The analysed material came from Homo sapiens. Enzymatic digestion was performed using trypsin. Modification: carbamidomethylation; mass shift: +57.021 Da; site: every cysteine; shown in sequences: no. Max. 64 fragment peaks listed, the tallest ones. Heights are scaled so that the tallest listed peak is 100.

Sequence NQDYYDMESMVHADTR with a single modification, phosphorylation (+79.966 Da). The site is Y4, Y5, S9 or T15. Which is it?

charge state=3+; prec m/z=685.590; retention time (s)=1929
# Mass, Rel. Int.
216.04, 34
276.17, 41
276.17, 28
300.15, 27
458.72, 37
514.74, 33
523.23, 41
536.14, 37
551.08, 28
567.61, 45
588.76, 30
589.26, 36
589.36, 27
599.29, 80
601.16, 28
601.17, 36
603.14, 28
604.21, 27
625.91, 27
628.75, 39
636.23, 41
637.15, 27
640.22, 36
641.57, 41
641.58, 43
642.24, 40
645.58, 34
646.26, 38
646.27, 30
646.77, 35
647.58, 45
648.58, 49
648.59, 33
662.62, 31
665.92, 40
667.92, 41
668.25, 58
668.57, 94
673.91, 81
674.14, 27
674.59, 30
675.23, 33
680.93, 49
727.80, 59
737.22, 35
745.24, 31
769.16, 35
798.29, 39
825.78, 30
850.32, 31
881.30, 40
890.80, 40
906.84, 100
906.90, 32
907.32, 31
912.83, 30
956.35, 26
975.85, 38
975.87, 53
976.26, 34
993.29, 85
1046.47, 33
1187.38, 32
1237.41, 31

There is a fit between b4 at 601.16 and y12^2 at 727.80 and Y4, and none between b4 at 601.16 and y12^2 at 727.80 and Y5. y8^2 at 458.72, y9^2 at 523.23 and y12^2 at 727.80 can be explained by Y4 but not by S9. It is Y4, and not T15, that fits y9^2 at 523.23, y5 at 599.29 and y12^2 at 727.80. It is on Y4, making the peptide NQDY[+79.9663]YDMESMVHADTR.

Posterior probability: 98%
Assigned peaks: y2 = 276.17 | y5 = 599.29 | y5^2 = 300.15 | y8^2 = 458.72 | y9^2 = 523.23 | y10^2 = 588.76 | y11^2 = 646.27 | y12^2 = 727.80 | y15^3 = 647.58 | b4 = 601.16 | b14-H2O^2 = 881.30 | internal-DY[+79.9663]YD = 637.15 | y10^2+i = 589.26 | y11^2+i = 646.77